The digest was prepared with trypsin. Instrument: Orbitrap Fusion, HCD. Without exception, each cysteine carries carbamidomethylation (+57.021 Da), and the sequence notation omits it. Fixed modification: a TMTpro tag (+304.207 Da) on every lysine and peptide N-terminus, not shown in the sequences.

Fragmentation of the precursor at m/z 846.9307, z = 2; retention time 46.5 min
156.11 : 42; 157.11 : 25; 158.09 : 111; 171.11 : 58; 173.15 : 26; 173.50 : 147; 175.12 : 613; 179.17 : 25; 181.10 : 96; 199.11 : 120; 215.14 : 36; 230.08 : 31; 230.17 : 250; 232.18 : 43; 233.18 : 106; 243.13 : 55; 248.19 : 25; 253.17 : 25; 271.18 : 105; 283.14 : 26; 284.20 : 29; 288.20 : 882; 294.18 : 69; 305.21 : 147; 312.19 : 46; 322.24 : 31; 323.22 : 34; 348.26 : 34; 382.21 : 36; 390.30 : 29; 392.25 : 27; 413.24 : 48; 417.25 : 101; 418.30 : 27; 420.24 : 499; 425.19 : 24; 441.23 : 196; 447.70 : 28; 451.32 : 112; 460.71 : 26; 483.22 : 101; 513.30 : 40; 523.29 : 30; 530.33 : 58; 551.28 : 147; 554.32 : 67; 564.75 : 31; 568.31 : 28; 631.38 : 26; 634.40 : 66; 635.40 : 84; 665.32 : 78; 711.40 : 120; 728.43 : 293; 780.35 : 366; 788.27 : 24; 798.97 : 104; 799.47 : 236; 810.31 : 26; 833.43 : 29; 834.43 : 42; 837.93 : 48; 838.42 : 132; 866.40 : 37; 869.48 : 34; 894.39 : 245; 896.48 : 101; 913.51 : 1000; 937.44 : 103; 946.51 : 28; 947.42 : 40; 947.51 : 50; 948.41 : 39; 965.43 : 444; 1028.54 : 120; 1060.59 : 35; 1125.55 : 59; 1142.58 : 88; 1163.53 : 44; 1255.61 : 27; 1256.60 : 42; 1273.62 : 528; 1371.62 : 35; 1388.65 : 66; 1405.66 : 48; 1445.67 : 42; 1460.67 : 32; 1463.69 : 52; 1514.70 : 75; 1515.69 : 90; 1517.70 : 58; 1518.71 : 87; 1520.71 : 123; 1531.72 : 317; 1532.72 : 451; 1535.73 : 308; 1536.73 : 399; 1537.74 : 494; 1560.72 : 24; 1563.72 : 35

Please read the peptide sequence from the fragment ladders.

Precursor m/z 846.9307 at 2+ works out to 1691.847 Da neutral mass.

The y series is read from the C-terminus and starts from water plus a proton (19.018):
y1 175.12: +156.10 = R
y2 288.20: +113.08 = L/I
y3 417.25: +129.05 = E
y4 530.33: +113.08 = L/I
y5 631.38: +101.05 = T
y6 728.43: +97.05 = P
y7 799.47: +71.04 = A
y8 913.51: +114.04 = N
y9 1028.54: +115.03 = D
y10 1142.58: +114.04 = N
y11 1273.62: +131.04 = M
Difference between MH+ and the last y ion: 419.23 = D with the terminal +304.21

The b ions, taken from the N-terminus, build up from a proton (1.007):
b1 420.24: +419.23 = D with the terminal +304.21
b2 551.28: +131.04 = M
b3 665.32: +114.04 = N
b4 780.35: +115.03 = D
b5 894.39: +114.04 = N
b6 965.43: +71.04 = A
b8 1163.53: +198.10 = a gap, perhaps P + T
b10 1405.66: +242.13 = a gap, perhaps E + L/I
Mass difference, last b ion to MH+ minus H2O: 269.18 = a gap, perhaps L/I + R

matched_peptide = DMNDNAPTIEIR; calculated_mass = 1691.847 Da. The mass differences alone cannot distinguish L from I.

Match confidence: near certain, 99%
Ions assigned: y1 (175.12) | y2 (288.20) | y3 (417.25) | y4 (530.33) | y5 (631.38) | y6 (728.43) | y7 (799.47) | y8 (913.51) | y9 (1028.54) | y10 (1142.58) | y11 (1273.62) | b1 (420.24) | b2 (551.28) | b3 (665.32) | b4 (780.35) | b5 (894.39) | b6 (965.43) | b8 (1163.53) | b10 (1405.66) | y1-H2O (157.11) | y1-NH3 (158.09) | y2-NH3 (271.18) | y4-NH3 (513.30) | y6-NH3 (711.40) | y8-NH3 (896.48) | y10-NH3 (1125.55) | y11-H2O (1255.61) | y11-NH3 (1256.60) | b6-H2O (947.42) | b6-NH3 (948.41) | a1 (392.25) | a2 (523.29) | a5 (866.40) | a6 (937.44) | prec-H2O++ (837.93) | prec-NH3++ (838.42) | int. PT-CO (171.11) | int. PT-H2O (181.10) | int. PT (199.11) | int. TI (215.14) | int. ND (230.08) | int. IE (243.13) | int. NAP (283.14) | int. PTI-H2O (294.18) | int. PTI (312.19) | int. PTIE (441.23) | int. PTIEI (554.32) | cleaved tag (305.21)